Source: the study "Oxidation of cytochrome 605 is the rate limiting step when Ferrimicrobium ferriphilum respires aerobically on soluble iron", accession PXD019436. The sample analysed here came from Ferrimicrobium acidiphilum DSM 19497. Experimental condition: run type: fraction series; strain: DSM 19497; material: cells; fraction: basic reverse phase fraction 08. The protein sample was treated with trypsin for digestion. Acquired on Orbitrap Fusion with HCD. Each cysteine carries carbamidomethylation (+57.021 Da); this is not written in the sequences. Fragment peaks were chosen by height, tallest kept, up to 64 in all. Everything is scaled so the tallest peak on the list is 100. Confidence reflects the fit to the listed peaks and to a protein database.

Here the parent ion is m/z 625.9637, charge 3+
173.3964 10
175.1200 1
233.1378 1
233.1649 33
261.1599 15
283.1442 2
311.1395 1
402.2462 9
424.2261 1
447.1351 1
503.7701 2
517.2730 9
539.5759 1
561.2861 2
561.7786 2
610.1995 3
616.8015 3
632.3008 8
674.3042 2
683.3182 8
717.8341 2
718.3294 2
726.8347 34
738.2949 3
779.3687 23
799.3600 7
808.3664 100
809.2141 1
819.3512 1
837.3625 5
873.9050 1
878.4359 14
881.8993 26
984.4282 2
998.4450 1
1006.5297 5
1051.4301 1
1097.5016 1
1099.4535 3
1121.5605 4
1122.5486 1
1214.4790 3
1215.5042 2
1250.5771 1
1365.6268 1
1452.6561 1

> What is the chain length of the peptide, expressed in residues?
16 amino acid residues.

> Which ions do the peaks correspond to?
808.3664 y14(2+); 726.8347 y13(2+); 233.1649 a2; 881.8993 y15(2+); 779.3687 y7; 261.1599 b2; 878.4359 y8; 517.2730 y5; 402.2462 y4; 683.3182 y12(2+); 632.3008 y6; 799.3600 y14-H2O(2+); 1006.5297 y9; 1121.5605 y10; 616.8015 y11-H2O(2+); 561.2861 y10(2+); 718.3294 y13-H2O(2+) M+1; 503.7701 y9(2+); 283.1442 int(FY-CO); 717.8341 y13-H2O(2+); 1365.6268 y12; 175.1200 y1; 311.1395 int(FY); 447.1351 int(SDED); 424.2261 b3; 1452.6561 y13; 998.4450 b8

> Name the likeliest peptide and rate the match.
{"LFYSDEDKVFDDGGLR": "secure, 99%"}